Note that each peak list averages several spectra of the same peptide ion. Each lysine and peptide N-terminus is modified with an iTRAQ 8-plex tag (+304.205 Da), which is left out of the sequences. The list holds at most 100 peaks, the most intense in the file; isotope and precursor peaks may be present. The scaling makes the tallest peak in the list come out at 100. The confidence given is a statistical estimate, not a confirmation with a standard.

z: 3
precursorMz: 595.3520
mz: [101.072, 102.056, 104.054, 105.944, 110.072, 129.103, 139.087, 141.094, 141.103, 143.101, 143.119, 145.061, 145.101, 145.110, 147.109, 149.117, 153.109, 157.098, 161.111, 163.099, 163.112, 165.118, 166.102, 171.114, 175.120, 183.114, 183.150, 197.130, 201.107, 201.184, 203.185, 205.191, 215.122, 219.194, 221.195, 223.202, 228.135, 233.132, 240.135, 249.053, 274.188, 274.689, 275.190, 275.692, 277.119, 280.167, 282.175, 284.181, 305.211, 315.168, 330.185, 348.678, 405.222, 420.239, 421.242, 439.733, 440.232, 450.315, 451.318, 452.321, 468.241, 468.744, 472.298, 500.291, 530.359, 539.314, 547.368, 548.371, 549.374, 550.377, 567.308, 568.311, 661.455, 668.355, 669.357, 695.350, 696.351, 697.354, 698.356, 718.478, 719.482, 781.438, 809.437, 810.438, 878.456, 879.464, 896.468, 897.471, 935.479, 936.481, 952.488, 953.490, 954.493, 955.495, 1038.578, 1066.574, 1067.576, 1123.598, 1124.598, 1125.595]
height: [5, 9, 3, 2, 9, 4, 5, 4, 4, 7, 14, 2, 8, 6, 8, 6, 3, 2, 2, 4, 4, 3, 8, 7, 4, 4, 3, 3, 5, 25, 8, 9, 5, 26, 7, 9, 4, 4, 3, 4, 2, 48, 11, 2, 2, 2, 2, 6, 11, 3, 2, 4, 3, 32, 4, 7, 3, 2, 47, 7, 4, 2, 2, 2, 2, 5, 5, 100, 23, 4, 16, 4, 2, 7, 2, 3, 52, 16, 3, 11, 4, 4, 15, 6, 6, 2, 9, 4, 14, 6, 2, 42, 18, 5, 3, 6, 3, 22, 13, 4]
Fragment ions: y1 = 451.318, y2 = 548.371, y2(2+) = 274.689, y3 = 661.455, y4 = 718.478, b1 = 420.239, b2 = 567.308, b3 = 696.351, b4 = 809.437, b5 = 896.468, b6 = 953.490, b7 = 1066.574, b8 = 1123.598, y2-18 = 530.359, b5-18 = 878.456, b6-18 = 935.479, a2 = 539.314, a3 = 668.355, a4 = 781.438, a7 = 1038.578, internal GI-28 = 143.119, internal SG = 145.061, internal GI = 171.114, internal GIG = 228.135, internal FE = 277.119, internal SGIG = 315.168, E immonium = 102.056, whole tag = 305.211, y2(2+) isotope = 275.190, y2(2+) 2nd isotope = 275.692, b1 isotope = 421.242, y1 isotope = 452.321, y2 isotope = 549.374, y2 2nd isotope = 550.377, b2 isotope = 568.311, a3 isotope = 669.357, b3 isotope = 697.354, b3 2nd isotope = 698.356, y4 isotope = 719.482, b4 isotope = 810.438, b5-18 isotope = 879.464, b5 isotope = 897.471, b6-18 isotope = 936.481, b6 isotope = 954.493, b6 2nd isotope = 955.495, b7 isotope = 1067.576, b8 isotope = 1124.598, b8 2nd isotope = 1125.595
Sequences that fit:
1. DFELSGIGLPK - secure, 99%
Modifications: only the fixed ones | Calculated mass: 1783.0341 Da | Backbone bonds with an ion: 10 of 10

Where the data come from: Species: Escherichia coli. Dissociation method: HCD.